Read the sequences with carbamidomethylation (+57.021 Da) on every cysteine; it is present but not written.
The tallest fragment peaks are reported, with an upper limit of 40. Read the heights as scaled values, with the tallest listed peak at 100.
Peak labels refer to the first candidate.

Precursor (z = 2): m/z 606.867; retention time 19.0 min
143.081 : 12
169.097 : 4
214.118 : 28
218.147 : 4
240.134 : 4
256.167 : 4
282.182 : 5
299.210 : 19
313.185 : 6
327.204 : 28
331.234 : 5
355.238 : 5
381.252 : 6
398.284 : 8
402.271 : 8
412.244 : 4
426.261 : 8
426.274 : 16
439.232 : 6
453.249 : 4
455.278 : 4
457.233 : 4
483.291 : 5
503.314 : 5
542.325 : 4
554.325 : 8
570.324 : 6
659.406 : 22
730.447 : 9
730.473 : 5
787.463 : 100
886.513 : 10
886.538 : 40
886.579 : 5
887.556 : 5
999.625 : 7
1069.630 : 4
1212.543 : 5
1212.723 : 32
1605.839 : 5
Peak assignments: 218.15 (y2); 331.23 (y3); 402.27 (y4); 503.31 (y5); 659.41 (y7); 730.45 (y8); 787.46 (y9); 886.54 (y10); 999.63 (y11); 143.08 (b2); 214.12 (b3); 327.20 (b4); 426.27 (b5); 483.29 (b6); 554.33 (b7); 299.21 (a4); 1212.72 (prec); 256.17 (internal AAL); 355.24 (internal AALV); 887.56 (y10 isotope)
Candidates, best first:
1) AAALVGAGVTALAK - 99%
Share of listed intensity explained: 77%
Neutral mass: 1211.719 Da
Specificity: one end was not made by the enzyme
Order not shown by the fragments: G8-V9, A13-K14

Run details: Sample conditions: organism: Mycobacterium bovis BCG; medium: Sauton medium; extract: SDS-PAGE gel band, in-gel trypsin digest. The protease used was trypsin. Recorded on TripleTOF 5600.